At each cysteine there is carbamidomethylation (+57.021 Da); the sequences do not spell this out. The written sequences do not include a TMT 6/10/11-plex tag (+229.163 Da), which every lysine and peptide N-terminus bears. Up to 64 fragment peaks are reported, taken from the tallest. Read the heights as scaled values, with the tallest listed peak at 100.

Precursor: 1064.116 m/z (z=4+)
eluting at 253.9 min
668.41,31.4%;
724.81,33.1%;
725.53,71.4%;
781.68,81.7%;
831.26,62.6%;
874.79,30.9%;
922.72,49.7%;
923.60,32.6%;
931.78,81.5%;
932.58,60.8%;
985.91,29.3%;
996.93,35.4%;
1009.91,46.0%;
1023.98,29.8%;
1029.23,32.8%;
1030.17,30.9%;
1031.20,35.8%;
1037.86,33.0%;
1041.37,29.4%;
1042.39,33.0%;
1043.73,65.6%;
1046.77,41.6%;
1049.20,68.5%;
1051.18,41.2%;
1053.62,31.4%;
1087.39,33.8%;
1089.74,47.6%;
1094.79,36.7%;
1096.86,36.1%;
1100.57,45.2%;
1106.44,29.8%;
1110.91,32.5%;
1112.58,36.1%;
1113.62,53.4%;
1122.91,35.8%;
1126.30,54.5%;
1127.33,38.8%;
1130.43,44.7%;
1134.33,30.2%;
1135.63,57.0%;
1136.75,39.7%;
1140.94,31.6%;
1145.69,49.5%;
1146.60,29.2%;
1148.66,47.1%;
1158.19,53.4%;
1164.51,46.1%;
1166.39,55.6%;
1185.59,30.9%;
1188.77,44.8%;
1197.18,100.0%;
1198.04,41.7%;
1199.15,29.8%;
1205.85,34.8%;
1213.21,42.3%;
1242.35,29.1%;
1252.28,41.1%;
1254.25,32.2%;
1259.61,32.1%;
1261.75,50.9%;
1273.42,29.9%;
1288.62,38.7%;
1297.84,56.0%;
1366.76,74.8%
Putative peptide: YSPQCKLLIVSNPVDILTYVAWKISGFPK
Est. probability: 0.90
Modified residues: only the fixed ones | Explained intensity: 2% | Backbone bonds with an ion: 1 of 28 | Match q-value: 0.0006 | Observed mass: 4252.435 Da | Stretches of unproven order: Y1-D15, I16-K29
Assignments: 1041.37 -> y14²⁺, 1087.39 -> b15²⁺

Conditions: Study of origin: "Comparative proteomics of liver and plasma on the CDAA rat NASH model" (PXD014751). Origin (species): Rattus norvegicus. Rats were fed a choline-deficient L-amino acid-defined (CDAA) diet with cholesterol to induce NASH or a choline-supplemented (CSAA) control diet, and liver and plasma were profiled by TMT proteomics at 12 weeks to find fibrosis-predictive plasma biomarkers. Healthy and diseased animals were distributed equally across TMT plexes, and the results were integrated with liver RNA-Seq and histology. The digestion used trypsin. MS instrument: Orbitrap Fusion Lumos | fragmentation: CID. Fragment m/z values are accurate only to about 0.5.